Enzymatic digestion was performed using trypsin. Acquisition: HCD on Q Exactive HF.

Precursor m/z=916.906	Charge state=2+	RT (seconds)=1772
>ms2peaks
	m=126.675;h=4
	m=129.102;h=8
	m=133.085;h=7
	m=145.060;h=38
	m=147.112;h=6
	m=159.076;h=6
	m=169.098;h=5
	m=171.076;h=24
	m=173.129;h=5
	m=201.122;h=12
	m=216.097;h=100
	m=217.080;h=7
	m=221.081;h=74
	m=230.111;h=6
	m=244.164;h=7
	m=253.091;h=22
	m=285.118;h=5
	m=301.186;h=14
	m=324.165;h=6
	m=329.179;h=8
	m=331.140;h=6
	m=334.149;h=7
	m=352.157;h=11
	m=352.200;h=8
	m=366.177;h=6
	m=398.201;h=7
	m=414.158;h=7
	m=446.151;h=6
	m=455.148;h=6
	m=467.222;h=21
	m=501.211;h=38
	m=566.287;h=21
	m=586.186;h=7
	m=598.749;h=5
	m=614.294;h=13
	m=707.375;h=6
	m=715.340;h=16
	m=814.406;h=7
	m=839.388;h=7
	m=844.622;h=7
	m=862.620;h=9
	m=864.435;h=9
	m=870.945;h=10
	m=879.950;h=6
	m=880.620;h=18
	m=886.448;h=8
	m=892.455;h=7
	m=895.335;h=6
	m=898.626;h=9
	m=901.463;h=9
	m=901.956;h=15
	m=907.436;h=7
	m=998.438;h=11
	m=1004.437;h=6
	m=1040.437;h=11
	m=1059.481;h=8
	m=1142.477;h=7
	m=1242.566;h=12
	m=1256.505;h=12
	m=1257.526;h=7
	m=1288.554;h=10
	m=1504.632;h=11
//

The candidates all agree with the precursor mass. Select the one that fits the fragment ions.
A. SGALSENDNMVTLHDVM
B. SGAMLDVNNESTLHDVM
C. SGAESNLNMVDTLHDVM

SGALSENDNMVTLHDVM, choice A. Tally of matched b and y ions: 10 for A, 5 for B and 5 for C.

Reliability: 90%
Assigned peaks: 501.21 [y4] | 614.29 [y5] | 715.34 [y6] | 814.41 [y7] | 1059.48 [y9] | 1288.55 [y11] | 1504.63 [y13] | 145.06 [b2] | 216.10 [b3] | 329.18 [b4] | 398.20 [b5-H2O] | 301.19 [a4] | 352.16 [internal HDV] | 366.18 [internal LHD] | 446.15 [internal SEND] | 467.22 [internal TLHD]